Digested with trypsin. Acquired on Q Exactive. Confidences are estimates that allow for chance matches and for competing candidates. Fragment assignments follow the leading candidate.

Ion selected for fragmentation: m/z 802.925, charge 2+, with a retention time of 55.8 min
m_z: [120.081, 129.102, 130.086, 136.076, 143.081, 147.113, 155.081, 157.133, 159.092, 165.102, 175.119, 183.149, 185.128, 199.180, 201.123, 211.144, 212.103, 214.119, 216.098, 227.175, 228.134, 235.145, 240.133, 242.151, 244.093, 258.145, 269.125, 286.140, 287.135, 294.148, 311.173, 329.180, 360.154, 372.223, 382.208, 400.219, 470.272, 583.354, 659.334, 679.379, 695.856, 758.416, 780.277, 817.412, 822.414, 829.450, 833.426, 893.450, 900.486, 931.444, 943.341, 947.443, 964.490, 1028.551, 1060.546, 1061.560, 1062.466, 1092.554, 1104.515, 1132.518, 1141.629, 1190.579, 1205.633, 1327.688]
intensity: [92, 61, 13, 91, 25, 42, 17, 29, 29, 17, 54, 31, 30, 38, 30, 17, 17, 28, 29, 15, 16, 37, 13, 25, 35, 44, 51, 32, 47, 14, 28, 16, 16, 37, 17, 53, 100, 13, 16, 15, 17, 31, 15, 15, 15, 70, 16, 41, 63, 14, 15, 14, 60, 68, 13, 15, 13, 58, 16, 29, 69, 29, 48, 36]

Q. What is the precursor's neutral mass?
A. That works out to 1603.835 Da: (m/z − 1.00728) × 2.

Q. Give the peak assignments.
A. {"y1": 175.119, "y7": 822.414, "y8": 893.450, "y9": 964.490, "y10": 1092.554, "y11": 1205.633, "b2": 143.081, "b4": 287.135, "b5": 400.219, "y7-CH4SO": 758.416, "y8-CH4SO": 829.450, "y9-CH4SO": 900.486, "y10-CH4SO": 1028.551, "y11-CH4SO": 1141.629, "b3-H2O": 212.103, "b4-H2O": 269.125, "b5-H2O": 382.208, "a5": 372.223, "internal ASG": 216.098, "internal SGI-H2O": 240.133, "internal SGI": 258.145, "internal ASGI": 329.180}

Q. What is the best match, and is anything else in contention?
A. AASGILQAATLM(+15.99)QASR
Est. probability: 99%

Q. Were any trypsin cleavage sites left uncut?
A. Missed cleavages: none.